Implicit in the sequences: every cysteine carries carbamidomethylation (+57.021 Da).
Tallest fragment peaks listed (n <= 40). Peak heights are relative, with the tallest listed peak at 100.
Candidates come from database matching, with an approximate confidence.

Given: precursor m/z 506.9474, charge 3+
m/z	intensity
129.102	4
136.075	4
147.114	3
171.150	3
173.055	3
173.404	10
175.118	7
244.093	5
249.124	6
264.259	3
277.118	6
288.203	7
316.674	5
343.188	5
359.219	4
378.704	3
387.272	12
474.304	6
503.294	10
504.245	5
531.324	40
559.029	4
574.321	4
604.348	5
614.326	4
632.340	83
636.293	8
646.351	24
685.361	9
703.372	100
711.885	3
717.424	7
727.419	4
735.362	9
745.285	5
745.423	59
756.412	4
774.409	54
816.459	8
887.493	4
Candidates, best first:
1) KFGVAEIAGDGSVLR (confident)
PTMs: none | Formula: C67H111N19O21 | Monoisotopic mass: 1517.8202 Da | Precursor mass error: +0.1 ppm | Matched intensity: 84% | Precursor neutral mass: 1517.820 Da | Residues whose order the peaks leave open: K1-A5
Assigned peaks: 703.372 [y7], 632.340 [b6], 745.423 [b7], 774.409 [y8], 531.324 [y5], 646.351 [y6], 387.272 [y3], 503.294 [b5], 685.361 [y7-H2O], 816.459 [b8], 175.118 [y1], 717.424 [a7], 288.203 [y2], 474.304 [y4], 244.093 [internal-AGD], 316.674 [b6 2+], 343.188 [y7-H2O 2+], 604.348 [a6], 887.493 [y9], 614.326 [b6-H2O], 727.419 [b7-H2O], 378.704 [y8-H2O 2+], 173.055 [internal-GD]

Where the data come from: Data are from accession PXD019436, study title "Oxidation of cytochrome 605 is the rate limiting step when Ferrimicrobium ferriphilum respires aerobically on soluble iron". In terms of species, the sample is from Ferrimicrobium acidiphilum DSM 19497. The sample: strain: DSM 19497; material: cells. Protease for the digest: trypsin. Spectra from Orbitrap Fusion, fragmentation method HCD.